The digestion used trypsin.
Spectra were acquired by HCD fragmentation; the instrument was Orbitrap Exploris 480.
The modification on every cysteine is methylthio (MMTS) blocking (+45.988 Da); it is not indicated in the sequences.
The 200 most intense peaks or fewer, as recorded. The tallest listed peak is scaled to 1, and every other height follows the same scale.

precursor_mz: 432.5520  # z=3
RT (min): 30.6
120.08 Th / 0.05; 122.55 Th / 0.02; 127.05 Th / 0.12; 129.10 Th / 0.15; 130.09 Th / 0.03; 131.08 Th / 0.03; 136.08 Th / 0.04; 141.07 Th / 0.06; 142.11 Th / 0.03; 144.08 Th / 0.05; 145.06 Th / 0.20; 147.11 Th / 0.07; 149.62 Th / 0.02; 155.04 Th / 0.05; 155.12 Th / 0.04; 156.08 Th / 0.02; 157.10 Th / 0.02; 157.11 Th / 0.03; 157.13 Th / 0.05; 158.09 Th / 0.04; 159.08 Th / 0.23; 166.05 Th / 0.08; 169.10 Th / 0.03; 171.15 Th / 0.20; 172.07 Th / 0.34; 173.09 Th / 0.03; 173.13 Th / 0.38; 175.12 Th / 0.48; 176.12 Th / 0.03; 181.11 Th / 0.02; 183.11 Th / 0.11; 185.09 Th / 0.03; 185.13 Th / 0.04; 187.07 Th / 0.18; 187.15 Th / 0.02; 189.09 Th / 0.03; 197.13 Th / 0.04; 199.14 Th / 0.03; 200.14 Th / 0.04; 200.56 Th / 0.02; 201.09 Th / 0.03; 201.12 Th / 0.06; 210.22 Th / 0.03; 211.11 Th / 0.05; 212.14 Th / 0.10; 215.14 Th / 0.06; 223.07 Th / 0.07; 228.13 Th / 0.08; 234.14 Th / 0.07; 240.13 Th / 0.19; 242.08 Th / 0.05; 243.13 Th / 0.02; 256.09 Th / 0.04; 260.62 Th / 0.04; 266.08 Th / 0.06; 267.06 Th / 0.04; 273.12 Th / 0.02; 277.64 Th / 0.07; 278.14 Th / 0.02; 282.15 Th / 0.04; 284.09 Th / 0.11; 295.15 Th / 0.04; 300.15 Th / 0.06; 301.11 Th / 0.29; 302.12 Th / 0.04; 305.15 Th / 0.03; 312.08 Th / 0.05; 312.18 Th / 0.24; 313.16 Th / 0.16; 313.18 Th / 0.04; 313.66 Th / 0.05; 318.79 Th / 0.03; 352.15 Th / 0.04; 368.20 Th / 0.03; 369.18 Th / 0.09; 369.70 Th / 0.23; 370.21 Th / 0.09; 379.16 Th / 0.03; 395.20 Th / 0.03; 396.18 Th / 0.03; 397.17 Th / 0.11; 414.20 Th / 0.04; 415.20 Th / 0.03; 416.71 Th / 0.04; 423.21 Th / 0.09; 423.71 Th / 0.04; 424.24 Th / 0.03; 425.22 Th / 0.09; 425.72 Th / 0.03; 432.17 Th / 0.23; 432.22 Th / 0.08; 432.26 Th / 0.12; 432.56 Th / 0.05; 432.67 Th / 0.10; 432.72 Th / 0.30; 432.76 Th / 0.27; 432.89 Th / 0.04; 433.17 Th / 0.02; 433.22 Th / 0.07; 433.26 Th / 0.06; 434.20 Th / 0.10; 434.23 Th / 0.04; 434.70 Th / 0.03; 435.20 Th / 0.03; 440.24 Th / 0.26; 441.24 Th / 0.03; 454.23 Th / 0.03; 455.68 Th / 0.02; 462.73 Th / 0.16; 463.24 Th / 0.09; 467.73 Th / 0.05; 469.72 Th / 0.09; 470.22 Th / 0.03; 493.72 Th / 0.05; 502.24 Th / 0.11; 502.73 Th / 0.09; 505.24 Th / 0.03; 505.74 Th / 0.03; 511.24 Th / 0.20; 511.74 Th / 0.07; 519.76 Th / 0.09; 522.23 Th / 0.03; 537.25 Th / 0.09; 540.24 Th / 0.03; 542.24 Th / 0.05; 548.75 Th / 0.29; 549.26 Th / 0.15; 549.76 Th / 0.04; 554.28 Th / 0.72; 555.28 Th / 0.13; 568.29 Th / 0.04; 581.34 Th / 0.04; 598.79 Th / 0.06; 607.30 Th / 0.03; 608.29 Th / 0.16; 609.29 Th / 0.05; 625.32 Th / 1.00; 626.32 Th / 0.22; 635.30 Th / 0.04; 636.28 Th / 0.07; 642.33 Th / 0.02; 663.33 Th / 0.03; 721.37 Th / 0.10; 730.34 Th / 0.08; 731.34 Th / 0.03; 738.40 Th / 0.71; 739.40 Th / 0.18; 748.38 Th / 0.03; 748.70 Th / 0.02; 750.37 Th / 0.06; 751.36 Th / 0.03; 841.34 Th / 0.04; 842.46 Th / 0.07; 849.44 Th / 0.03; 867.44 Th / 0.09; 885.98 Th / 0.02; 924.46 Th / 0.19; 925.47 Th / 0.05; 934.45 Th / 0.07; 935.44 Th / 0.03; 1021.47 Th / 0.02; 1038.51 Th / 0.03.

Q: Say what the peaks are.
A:
175.12  y(1)
312.18  y(2)
440.24  y(3)
554.28  y(4)
277.64  y(4)++
625.32  y(5)
313.16  y(5)++
738.40  y(6)
369.70  y(6)++
867.44  y(7)
924.46  y(8)
462.73  y(8)++
1038.51  y(9)
519.76  y(9)++
145.06  b(2)
157.11  y(1)-H2O
158.09  y(1)-NH3
295.15  y(2)-NH3
423.21  y(3)-NH3
537.25  y(4)-NH3
608.29  y(5)-NH3
721.37  y(6)-NH3
425.22  y(7)-H2O++
454.23  y(8)-NH3++
511.24  y(9)-NH3++
127.05  b(2)-H2O
240.13  b(3)-H2O
540.24  b(6)-H2O
144.08  internal NG-CO
157.13  internal LA-CO
159.08  internal GE-CO
172.07  internal NG
173.13  internal SL-CO
183.11  internal SL-H2O
185.13  internal LA
187.07  internal GE
200.14  internal LN-CO
201.12  internal SL
215.14  internal EL-CO
228.13  internal LN
243.13  internal EL
282.15  internal GEL-H2O
300.15  internal GEL
301.11  internal NGE
414.20  internal LNGE
176.12  y(1) 13C
278.14  y(4)++ 13C
302.12  internal NGE 13C
313.18  y(2) 13C
313.66  y(5)++ 13C
370.21  y(6)++ 13C
425.72  y(7)-H2O++ 13C
441.24  y(3) 13C
463.24  y(8)++ 13C
511.74  y(9)-NH3++ 13C
555.28  y(4) 13C
609.29  y(5)-NH3 13C
626.32  y(5) 13C
739.40  y(6) 13C
925.47  y(8) 13C

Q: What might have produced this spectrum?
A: {"GSLNGELANQHR": "secure"}